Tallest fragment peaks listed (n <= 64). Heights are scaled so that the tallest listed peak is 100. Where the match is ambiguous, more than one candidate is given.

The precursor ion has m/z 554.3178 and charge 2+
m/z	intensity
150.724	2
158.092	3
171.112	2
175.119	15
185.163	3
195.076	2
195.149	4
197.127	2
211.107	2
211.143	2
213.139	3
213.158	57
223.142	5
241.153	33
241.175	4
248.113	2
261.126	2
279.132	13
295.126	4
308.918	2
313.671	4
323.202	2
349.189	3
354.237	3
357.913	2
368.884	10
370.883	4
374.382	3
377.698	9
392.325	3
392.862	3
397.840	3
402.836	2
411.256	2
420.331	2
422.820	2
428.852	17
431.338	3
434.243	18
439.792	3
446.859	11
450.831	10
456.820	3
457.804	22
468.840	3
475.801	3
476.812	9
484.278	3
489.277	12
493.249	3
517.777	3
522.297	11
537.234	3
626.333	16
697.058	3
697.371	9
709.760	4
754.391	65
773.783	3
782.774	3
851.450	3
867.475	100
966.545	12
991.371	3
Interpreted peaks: 175.119 -> y1 +R, 489.277 -> y4 +NLS, 626.333 -> y5 +H, 313.671 -> y5(2+), 697.371 -> y6 +A, 349.189 -> y6(2+), 754.391 -> y7 +G, 377.698 -> y7(2+), 867.475 -> y8 +L, 434.243 -> y8(2+), 966.545 -> y9 +V, 241.153 -> b2 +(+42.01)-VV, 354.237 -> b3 +L, 411.256 -> b4 +G, 158.092 -> y1-17, 223.142 -> b2-18, 213.158 -> a2, 171.112 -> int. LG
Candidates, best first:
1. (+42.01)-VVLGAHNLSR [99%]
Calculated monoisotopic mass: 1106.6196 Da
Mass error: +1.3 ppm
Taxon: Homo sapiens
Neutral mass: 1106.621 Da
Order not fixed by the main ion series: N7-S9

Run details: Sample: Homo sapiens. Recorded for this sample: material: monocyte culture supernatant (secretome); method: SDS-PAGE in-gel digest, nanoLC-MS/MS Q Exactive HCD, label-free. The peptides come from proteins digested with trypsin. Fragmentation: HCD.